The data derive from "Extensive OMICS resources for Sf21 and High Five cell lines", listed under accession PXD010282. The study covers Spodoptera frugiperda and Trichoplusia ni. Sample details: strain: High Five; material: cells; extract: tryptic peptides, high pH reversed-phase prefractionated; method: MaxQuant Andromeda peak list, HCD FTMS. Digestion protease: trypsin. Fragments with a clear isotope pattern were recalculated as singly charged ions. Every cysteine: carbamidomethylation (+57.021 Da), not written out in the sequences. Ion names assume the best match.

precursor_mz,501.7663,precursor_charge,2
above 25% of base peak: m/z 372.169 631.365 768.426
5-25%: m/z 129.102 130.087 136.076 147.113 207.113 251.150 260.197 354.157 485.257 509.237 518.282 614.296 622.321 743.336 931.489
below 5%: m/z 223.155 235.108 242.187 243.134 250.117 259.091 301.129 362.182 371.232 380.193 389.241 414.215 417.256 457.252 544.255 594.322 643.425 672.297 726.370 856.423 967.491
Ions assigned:
147.113 y1 +K
260.197 y2 +L
389.241 y3 +E
518.282 y4 +E
631.365 y5 +I
768.426 y6 +H
931.489 y7 +Y
235.108 b2 +AY
372.169 b3 +H
614.296 b5 +IE
743.336 b6 +E
856.423 b7 +L
129.102 y1-H2O
130.087 y1-NH3
242.187 y2-H2O
371.232 y3-H2O
354.157 b3-H2O
207.113 a2
223.155 int(HI-CO)
243.134 int(IE)
251.150 int(HI)
259.091 int(EE)
301.129 int(YH)
362.182 int(HIE-H2O)
380.193 int(HIE)
414.215 int(YHI)
485.257 int(IEEL)
509.237 int(HIEE)
136.076 imm Y
Peptide matches:
- AYHIEELK (secure, 99%)
Molecular formula: C46H71N11O14 | Calculated mass: 1001.5182 Da | Mass error: -0.1 ppm | Matched intensity: 94% | Backbone bonds with an ion: 7 of 7 | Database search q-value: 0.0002 | Neutral mass: 1001.518 Da